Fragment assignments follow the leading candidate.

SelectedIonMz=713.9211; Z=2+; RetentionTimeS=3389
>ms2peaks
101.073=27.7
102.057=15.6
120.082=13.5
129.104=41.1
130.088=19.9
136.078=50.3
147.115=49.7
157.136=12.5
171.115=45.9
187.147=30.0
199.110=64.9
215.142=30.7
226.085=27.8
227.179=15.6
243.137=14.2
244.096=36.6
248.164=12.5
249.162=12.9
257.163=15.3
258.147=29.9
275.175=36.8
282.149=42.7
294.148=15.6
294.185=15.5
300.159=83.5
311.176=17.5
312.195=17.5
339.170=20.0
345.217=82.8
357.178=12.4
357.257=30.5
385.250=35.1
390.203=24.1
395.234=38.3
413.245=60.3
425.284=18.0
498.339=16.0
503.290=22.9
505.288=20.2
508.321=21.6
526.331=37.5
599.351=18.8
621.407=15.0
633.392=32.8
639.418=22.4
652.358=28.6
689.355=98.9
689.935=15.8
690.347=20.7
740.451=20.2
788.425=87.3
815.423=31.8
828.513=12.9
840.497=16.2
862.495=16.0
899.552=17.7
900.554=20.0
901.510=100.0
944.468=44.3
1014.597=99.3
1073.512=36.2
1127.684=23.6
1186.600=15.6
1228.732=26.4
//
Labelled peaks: 147.115 = y1 +K; 275.175 = y2 +Q; 390.203 = y3 +D; 503.290 = y4 +L; 689.355 = y6 +GE; 788.425 = y7 +V; 901.510 = y8 +L; 1014.597 = y9 +L; 1127.684 = y10 +I; 1228.732 = y11 +T; 199.110 = b2 +TP; 300.159 = b3 +T; 413.245 = b4 +I; 526.331 = b5 +L; 639.418 = b6 +L; 129.104 = y1-H2O; 130.088 = y1-NH3; 257.163 = y2-H2O; 258.147 = y2-NH3; 282.149 = b3-H2O; 395.234 = b4-H2O; 508.321 = b5-H2O; 621.407 = b6-H2O; 171.115 = a2; 385.250 = a4; 498.339 = a5; 187.147 = int. TI-CO; 215.142 = int. TI; 227.179 = int. IL; 243.137 = int. EL; 244.096 = int. DQ; 294.185 = int. PTI-H2O; 312.195 = int. PTI; 425.284 = int. PTIL; 101.073 = Imm-Q; 102.057 = Imm-E
Call: TPTILLVGELDQK, confident, 99%
PTMs: none
Formula: C64H111N15O21
Monoisotopic mass: 1425.8079 Da
Share of listed intensity explained: 67%
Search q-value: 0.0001
Protein's organism: Leuconostoc gasicomitatum
Neutral mass: 1425.828 Da
Order taken from the database: T1-P2, G8-E9

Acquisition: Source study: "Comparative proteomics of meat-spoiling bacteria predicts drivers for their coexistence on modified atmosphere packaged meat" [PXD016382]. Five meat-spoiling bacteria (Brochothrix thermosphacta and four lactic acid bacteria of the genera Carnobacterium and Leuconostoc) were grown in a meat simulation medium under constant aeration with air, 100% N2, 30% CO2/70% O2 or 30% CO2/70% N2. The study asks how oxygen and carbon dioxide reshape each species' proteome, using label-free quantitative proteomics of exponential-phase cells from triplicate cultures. Experimental condition: material: bacterial cells; medium: meat simulation medium; time: exponential growth phase. Peptides were generated by digestion with trypsin. MS/MS on Q Exactive HF-X, fragmentation by HCD.